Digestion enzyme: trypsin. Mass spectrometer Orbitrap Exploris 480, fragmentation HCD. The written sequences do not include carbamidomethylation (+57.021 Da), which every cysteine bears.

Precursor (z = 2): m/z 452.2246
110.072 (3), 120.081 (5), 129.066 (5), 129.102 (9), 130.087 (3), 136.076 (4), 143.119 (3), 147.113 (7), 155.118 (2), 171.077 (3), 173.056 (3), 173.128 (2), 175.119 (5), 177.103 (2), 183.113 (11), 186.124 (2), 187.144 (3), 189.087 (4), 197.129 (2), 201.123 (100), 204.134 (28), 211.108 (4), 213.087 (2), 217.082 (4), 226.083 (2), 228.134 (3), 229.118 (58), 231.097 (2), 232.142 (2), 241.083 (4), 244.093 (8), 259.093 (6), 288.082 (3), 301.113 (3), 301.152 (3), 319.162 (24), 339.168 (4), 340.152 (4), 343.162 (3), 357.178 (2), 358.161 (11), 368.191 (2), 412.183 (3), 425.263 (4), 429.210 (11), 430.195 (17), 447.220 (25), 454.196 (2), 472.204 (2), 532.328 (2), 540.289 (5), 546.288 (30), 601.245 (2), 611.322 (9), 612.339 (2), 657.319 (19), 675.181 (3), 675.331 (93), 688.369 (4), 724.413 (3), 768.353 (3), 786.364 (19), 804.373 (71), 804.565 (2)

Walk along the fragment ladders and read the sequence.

The 2+ precursor ion, m/z 452.2246, has neutral mass 902.435 Da.

The y ions, taken from the C-terminus, build up from water plus a proton (19.018):
y1 147.113: +128.095 = K
y2 204.134: +57.021 = G
y3 319.162: +115.028 = D
y4 447.220: +128.058 = Q
y5 546.288: +99.068 = V
y6 675.331: +129.043 = E
y7 804.373: +129.042 = E
Whole peptide (MH+) minus the last y ion: 99.07 = V

Take a proton (1.007) as the start and read the b series from the N-terminus:
b2 229.118: +228.111 = a gap that could be D + L/I, or E + V, or M + P
b3 358.161: +129.043 = E

Peptide matched to the spectrum: VEEVQDGK, computed mass 902.435 Da.

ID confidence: confident, 99%
Explained peaks: 201.123 is a2, 675.331 is y6, 804.373 is y7, 229.118 is b2, 546.288 is y5, 204.134 is y2, 447.220 is y4, 319.162 is y3, 786.364 is y7-H2O, 657.319 is y6-H2O, 430.195 is y4-NH3, 429.210 is y4-H2O, 358.161 is b3, 129.102 is y1-H2O, 244.093 is int(QD), 147.113 is y1, 259.093 is int(EE), 340.152 is b3-H2O, 339.168 is int(EVQ-H2O), 241.083 is int(EE-H2O), 211.108 is b2-H2O, 228.134 is int(VQ), 301.113 is int(QDG), 301.152 is y3-H2O, 343.162 is int(VQD), 130.087 is y1-NH3, 173.056 is int(DG), 357.178 is int(EVQ), 231.097 is int(EE-CO), 472.204 is int(EVQD), 186.124 is y2-H2O